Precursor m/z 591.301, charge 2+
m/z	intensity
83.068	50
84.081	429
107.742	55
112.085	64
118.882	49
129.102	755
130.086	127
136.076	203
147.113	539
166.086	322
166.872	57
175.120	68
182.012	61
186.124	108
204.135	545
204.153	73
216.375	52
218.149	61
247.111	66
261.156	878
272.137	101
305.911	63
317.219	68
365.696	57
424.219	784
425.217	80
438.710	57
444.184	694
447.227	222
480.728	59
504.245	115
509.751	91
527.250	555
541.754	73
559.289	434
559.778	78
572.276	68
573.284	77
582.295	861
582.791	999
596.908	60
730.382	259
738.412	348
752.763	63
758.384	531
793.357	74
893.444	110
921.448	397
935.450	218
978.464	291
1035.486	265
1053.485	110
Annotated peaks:
147.113	y1 +K
204.135	y2 +G
261.156	y3 +G
424.219	y4 +Y
738.412	y7 +KSV
272.137	b2 +RD
444.184	b4 +GD
572.276	b5 +K
758.384	b7 +SV
921.448	b8 +Y
978.464	b9 +G
1035.486	b10 +G
129.102	y1-H2O
130.086	y1-NH3
186.124	y2-H2O
893.444	y9-NH3
447.227	y9-NH3++
504.245	y10-H2O++
480.728	b9-H2O++
730.382	a7
582.295	p-H2O++
582.791	p-NH3++
84.081	immonium K-NH3
136.076	immonium Y
Assignment: RDGDKSVYGGK
Probability: 99%
Calculated monoisotopic mass: 1180.5836 Da
Explained intensity: 76%
Cleavages seen: 7 of 10
Residues the ladder does not order: R1-D2, G3-D4, S6-V7

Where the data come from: Protease used: trypsin.